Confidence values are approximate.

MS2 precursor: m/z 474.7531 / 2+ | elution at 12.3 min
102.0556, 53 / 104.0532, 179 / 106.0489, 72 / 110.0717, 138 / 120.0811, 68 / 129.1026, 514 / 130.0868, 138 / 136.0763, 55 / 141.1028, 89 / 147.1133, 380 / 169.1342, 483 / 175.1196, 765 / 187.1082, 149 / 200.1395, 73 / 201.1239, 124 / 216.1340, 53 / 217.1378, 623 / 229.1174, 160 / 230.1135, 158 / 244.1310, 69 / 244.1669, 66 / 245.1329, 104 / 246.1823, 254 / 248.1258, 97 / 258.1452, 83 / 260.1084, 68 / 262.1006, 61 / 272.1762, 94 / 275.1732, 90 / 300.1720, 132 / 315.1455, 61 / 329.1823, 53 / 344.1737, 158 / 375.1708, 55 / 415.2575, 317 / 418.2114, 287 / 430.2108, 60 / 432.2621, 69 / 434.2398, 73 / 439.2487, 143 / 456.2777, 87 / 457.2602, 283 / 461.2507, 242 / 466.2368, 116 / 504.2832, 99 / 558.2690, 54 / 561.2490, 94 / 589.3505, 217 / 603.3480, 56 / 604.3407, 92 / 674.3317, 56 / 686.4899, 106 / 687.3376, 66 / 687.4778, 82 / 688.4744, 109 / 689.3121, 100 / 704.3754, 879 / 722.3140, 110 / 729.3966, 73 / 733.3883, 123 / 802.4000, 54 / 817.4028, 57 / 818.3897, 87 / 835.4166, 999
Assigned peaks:
y(1) +K: 147.1133
y(2) +Q: 275.1732
y(3) +W: 461.2507
y(4) +K: 589.3505
y(5) +D: 704.3754
y(6) +M: 835.4166
y(6)^2: 418.2114
b(2) +IM: 245.1329
b(5) +DKW: 674.3317
b(6) +Q: 802.4000
y(1)-H2O: 129.1026
y(1)-NH3: 130.0868
y(2)-NH3: 258.1452
y(5)-NH3^2: 344.1737
y(6)-H2O: 817.4028
y(6)-NH3: 818.3897
a(2): 217.1378
prec-NH3^2: 466.2368
internal-DK-CO: 216.1340
internal-DK: 244.1310
internal-WQ: 315.1455
internal-MDK: 375.1708
internal-DKW: 430.2108
internal-DKWQ: 558.2690
internal-MDKW: 561.2490
imm. M: 104.0532
Candidates:
#1 IMDKWQK	99%
Theoretical neutral mass: 947.4899 Da; Error: +1.9 ppm; Cleavages seen: 6 of 6; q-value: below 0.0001; Species: Methanococcus maripaludis

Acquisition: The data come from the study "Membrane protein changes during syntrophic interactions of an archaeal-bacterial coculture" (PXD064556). The study's record names Nitratidesulfovibrio vulgaris str. Hildenborough and Methanococcus maripaludis S2. Conditions of this sample: material: whole cells; medium: CCMA medium, anaerobic, 37 °C; time: stationary phase. The protein sample was treated with trypsin for digestion. Instrument: Orbitrap Exploris 480 (fragmentation by HCD).